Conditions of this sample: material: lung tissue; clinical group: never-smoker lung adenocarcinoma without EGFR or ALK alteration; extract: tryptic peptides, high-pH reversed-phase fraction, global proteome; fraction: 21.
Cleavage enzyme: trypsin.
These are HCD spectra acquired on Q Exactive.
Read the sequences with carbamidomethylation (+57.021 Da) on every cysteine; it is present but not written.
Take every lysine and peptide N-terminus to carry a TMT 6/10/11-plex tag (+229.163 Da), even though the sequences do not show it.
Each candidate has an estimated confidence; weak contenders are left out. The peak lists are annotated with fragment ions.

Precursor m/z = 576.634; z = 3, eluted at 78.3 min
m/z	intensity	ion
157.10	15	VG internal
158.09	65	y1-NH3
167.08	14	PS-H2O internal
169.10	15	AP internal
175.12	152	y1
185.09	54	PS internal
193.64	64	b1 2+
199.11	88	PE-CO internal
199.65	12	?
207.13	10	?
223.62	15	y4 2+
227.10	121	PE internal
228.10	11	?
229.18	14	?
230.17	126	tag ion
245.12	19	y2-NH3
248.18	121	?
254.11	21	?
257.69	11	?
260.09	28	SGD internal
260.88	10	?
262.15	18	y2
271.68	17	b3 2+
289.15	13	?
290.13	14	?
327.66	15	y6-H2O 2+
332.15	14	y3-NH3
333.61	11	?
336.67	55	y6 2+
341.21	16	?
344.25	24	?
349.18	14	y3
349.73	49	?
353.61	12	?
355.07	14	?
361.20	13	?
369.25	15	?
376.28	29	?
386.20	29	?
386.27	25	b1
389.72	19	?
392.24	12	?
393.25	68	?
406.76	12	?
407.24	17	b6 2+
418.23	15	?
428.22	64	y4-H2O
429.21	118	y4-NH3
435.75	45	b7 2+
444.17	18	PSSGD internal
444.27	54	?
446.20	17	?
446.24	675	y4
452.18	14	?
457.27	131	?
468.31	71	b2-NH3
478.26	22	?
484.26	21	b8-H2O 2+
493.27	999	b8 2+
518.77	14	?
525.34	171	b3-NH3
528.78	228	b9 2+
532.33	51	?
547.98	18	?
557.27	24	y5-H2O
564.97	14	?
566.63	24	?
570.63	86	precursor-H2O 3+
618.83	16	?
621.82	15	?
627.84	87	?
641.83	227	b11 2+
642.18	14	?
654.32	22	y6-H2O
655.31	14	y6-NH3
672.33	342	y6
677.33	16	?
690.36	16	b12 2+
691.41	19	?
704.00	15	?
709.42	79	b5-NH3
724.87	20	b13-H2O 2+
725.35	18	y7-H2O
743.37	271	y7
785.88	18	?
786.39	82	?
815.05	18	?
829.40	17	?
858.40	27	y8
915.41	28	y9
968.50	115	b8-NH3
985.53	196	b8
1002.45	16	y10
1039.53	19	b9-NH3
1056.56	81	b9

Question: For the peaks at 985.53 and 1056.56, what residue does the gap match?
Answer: Peak-to-peak difference 71.03; matches alanine (A), residue mass 71.04.

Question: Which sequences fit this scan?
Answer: RVGPSSGDAPEPSSR
Conf.: 99%

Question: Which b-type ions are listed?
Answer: b1, b3, b6, b7, b8, b9, b11 and b12.